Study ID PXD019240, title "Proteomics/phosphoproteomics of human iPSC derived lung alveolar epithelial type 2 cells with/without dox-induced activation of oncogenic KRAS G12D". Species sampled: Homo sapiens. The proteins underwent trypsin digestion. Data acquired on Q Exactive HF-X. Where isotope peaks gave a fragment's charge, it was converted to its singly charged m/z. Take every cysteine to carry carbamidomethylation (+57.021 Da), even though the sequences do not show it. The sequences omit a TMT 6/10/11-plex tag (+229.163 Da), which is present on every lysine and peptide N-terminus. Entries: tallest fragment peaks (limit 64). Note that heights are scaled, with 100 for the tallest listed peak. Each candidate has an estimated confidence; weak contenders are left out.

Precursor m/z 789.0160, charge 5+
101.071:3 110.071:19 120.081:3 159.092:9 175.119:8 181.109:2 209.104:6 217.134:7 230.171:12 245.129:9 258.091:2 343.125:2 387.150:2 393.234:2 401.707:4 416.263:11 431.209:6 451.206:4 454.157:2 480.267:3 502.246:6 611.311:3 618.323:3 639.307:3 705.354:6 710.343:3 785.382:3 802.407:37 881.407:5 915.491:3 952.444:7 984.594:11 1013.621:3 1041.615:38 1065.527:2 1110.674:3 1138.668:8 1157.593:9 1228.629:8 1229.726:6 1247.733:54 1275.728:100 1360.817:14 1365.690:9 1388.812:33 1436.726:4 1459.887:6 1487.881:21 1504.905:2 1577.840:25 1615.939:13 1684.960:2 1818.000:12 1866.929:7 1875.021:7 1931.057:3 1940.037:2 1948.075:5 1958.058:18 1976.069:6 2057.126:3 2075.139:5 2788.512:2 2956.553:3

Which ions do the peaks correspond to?
175.119  y1+
416.263  y3+
618.323  y5+
705.354  y6+
802.407  y7+
401.707  y7++
915.491  y8+
1157.593  y11+
1228.629  y12+
1365.690  y13+
1436.726  y14+
1866.929  y17+
393.234  b1+
480.267  b2+
984.594  b4+
1041.615  b5+
1138.668  b6+
1275.728  b7+
1388.812  b8+
1487.881  b9+
1615.939  b10+
1818.000  b12+
1875.021  b13+
1976.069  b14+
2075.139  b15+
785.382  y7-NH3+
1684.960  b11-H2O+
1958.058  b14-H2O+
2057.126  b15-H2O+
1013.621  a5+
1110.674  a6+
1247.733  a7+
1360.817  a8+
1459.887  a9+
1948.075  a14+
181.109  internal AH-CO
209.104  internal AH
217.134  internal PF-CO
245.129  internal PF
387.150  internal PSSD
431.209  internal PFW
502.246  internal PFWA
639.307  internal PFWAH
710.343  internal PFWAHA
101.071  immonium Q
110.071  immonium H
120.081  immonium F
159.092  immonium W
230.171  whole tag

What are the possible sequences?
1) YSFKGPHLVQSDGTVPFWAHAGNAIPSSDQIR, 99%

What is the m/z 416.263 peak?
The m/z 416.263 peak is y3+, meaning the last 3 residues (QIR), charge 1+.